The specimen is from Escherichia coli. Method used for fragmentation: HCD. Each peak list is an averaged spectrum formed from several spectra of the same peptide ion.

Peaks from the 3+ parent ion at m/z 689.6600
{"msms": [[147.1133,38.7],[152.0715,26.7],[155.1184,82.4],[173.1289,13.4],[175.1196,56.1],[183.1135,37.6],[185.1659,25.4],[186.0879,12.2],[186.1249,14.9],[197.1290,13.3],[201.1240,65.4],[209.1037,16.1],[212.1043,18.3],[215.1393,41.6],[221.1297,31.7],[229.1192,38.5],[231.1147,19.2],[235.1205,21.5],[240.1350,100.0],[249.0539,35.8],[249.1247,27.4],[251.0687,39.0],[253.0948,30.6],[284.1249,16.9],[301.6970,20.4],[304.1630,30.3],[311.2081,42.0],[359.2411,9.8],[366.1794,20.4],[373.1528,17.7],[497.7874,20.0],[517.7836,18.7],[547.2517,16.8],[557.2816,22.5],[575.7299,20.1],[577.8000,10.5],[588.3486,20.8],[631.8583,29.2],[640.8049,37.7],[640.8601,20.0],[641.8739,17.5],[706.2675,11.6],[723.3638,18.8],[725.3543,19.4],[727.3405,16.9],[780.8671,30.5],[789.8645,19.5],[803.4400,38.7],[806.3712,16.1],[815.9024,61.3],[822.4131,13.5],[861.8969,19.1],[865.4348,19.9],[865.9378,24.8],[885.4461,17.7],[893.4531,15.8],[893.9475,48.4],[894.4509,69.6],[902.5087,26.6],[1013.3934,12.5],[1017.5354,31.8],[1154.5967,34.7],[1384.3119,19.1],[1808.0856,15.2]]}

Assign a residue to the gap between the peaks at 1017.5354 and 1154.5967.
Taking the difference yields 137.0613, in agreement with histidine (H), residue mass 137.0589.

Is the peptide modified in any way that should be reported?
Yes (phosphorylation on S1).

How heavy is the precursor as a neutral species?
2065.958 Da; that is (m/z − 1.00728) times 3.

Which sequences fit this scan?
1. S[+79.9663]IGVGQYQHDVSQTQLAR: secure, 99%

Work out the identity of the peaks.
mz,ion
175.1196,y1+
183.1135,b2-H3PO4+
240.1350,b3-H3PO4+
253.0948,a2+
359.2411,y3+
577.8000,y10++
588.3486,y5+
723.3638,y12++
803.4400,y7+
815.9024,y14++
865.4348,y15++
865.9378,y15++ isotope
893.9475,y16++
894.4509,y16++ isotope
902.5087,y8+
1017.5354,y9+
1154.5967,y10+